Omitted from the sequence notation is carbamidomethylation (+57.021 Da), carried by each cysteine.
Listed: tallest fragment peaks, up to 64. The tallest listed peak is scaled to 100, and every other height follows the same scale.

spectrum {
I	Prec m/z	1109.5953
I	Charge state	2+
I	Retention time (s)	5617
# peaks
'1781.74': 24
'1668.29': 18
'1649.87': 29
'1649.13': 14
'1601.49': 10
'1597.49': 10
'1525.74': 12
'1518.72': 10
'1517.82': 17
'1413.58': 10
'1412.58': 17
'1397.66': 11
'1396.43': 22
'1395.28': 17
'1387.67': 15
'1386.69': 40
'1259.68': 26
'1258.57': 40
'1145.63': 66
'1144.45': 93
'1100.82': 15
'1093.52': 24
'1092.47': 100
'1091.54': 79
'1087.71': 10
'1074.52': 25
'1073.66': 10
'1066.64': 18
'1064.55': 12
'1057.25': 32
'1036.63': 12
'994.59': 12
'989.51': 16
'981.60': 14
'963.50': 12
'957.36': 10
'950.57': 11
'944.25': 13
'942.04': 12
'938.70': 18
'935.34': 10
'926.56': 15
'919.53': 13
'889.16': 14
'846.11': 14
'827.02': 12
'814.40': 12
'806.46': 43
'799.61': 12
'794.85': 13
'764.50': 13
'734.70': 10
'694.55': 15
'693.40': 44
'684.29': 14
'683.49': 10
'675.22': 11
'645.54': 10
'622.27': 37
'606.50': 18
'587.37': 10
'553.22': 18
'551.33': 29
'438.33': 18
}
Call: QLTVQMMQNPQILAALQER(+6)
Probability: 99%
Modified residues: a heavy SILAC label on R19; Elemental formula: C88[13C]6H162N28O29S2; Calculated monoisotopic mass: 2217.1705 Da; Precursor error: +2.5 ppm; Explained intensity: 51%; Cleavages seen: 12 of 18; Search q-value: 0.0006; From protein: Nucleosome assembly protein 1-like 1 (Nap1l1, P28656); Position in protein: 37-55; Species: Mus musculus; Observed mass: 2217.176 Da
Fragment matches: y3 (438.33); y4 (551.33); y5 (622.27); y6 (693.40); y7 (806.46); y8 (919.53); y10 (1144.45); y11 (1258.57); y12 (1386.69); y13 (1517.82); y15^2+ (889.16); y16^2+ (938.70); b9 (1074.52); b12 (1412.58); b13 (1525.74); b5-NH3 (553.22); b6-H2O (683.49); b6-NH3 (684.29); b7-H2O (814.40); b15-H2O (1649.87); parent-H2O^2+ (1100.82); y6 iso1 (694.55); y10 iso1 (1145.63); y11 iso1 (1259.68); y12 iso1 (1387.67); b12 iso1 (1413.58); y13 iso1 (1518.72)

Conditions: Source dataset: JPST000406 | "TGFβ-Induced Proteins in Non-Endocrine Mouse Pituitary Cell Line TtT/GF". organism=Mus musculus. TtT/GF cells SILAC-labelled (light Arg/Lys vs 13C6 Arg/Lys); vehicle (light) mixed with TGFβ or SB431542 (heavy) samples; proteins fractionated into about 24 fractions; LC-MS/MS on LTQ Orbitrap. Conditions of this sample: strain: TtT/GF; material: cultured cells; silac mix: vehicle (light) and SB431542 TGFβ receptor I inhibitor (heavy); fraction: fraction 10. Protease: trypsin. MS used: LTQ Orbitrap. The fragment scans are low resolution (about ±0.5 m/z).